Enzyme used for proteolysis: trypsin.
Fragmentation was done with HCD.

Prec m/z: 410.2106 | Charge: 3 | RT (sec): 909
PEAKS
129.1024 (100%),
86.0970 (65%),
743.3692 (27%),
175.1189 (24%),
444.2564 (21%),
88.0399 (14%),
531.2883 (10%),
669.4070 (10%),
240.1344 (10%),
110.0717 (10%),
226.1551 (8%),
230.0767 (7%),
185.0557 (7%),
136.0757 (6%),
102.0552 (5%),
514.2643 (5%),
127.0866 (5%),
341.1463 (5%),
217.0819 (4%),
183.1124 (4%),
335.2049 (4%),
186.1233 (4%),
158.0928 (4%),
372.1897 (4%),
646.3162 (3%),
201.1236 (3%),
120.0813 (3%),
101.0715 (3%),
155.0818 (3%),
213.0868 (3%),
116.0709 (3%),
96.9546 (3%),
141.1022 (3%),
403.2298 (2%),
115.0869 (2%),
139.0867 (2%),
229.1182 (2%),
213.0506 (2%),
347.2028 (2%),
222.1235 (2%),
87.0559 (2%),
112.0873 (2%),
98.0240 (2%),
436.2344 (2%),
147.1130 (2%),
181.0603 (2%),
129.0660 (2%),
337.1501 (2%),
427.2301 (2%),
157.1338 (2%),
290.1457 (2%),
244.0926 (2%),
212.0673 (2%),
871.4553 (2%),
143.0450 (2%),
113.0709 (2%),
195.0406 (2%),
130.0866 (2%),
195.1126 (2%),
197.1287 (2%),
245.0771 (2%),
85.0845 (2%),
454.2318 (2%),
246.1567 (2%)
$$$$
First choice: LDEKPDQIDR (0.99)
Modified residues: none; Bonds covered: 8 of 9
What each peak is:
86.0970,immonium L/I
88.0399,immonium D
101.0715,immonium Q
102.0552,immonium E
112.0873,immonium R-NH3
158.0928,y1-NH3+
175.1189,y1+
201.1236,a2+
229.1182,b2+
290.1457,y2+
341.1463,internal-PDQ
372.1897,y6++
403.2298,y3+
427.2301,y7-H2O++
436.2344,y7++
454.2318,internal-PDQI
514.2643,y4-NH3+
531.2883,y4+
646.3162,y5+
743.3692,y6+
871.4553,y7+